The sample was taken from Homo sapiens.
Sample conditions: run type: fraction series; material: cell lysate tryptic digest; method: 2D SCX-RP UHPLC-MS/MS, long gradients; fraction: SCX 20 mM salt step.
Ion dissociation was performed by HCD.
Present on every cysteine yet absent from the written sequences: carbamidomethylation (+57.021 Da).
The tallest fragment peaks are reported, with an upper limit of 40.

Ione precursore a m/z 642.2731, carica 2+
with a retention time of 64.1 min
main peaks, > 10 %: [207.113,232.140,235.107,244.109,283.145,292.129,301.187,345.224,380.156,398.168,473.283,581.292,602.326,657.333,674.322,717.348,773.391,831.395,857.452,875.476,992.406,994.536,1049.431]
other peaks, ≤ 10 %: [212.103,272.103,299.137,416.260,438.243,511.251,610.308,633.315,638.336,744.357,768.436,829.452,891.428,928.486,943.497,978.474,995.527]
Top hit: SFGCN(+0.98)DEGALGR - confident
Modifications: deamidation on N5
Chemical formula: C51H78N16O21S
Calculated mass: 1282.5248 Da
Share of listed intensity explained: 49%
Protein: Regulator of chromosome condensation (RCC1, P18754)
Residues: 90-101
Protein's organism: Homo sapiens
Order not fixed by the main ion series: S1-F2, C4-N5, G11-R12
Ion assignments:
| m/z | ion |
|---|---|
| 207.113 | a2 |
| 232.140 | y2 |
| 235.107 | b2 |
| 292.129 | b3 |
| 345.224 | y3 |
| 416.260 | y4 |
| 473.283 | y5 |
| 602.326 | y6 |
| 717.348 | y7 |
| 992.406 | y9 |
| 1049.431 | y10 |